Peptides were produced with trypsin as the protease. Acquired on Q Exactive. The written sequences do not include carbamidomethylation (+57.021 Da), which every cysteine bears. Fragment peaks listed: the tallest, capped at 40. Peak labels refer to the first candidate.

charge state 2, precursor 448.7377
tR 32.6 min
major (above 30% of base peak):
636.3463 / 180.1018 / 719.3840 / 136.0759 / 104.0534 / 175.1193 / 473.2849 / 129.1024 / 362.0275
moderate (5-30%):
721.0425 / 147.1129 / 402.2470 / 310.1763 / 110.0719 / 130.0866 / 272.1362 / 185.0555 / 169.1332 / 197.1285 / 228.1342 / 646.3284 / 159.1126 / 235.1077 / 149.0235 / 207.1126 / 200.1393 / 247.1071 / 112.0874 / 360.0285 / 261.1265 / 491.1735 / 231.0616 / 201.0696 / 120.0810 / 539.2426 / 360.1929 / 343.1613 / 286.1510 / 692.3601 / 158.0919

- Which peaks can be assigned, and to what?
  y5 (636.3463), y6-64 (719.3840), Y immonium (136.0759), M immonium (104.0534), y1 (175.1193), y4 (473.2849), y3 (402.2470), y2-17 (272.1362), b2-64 (197.1285), R-17 immonium (112.0874), b2 (261.1265), b3-64 (360.1929), y1-17 (158.0919)

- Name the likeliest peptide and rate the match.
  {"IM[Oxidation]YALNR": "high, 99%"}

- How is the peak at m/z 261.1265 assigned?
  Peak at m/z 261.1265, assigned b2: the first 2 residues (IM), charge 1+.

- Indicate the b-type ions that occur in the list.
  b2.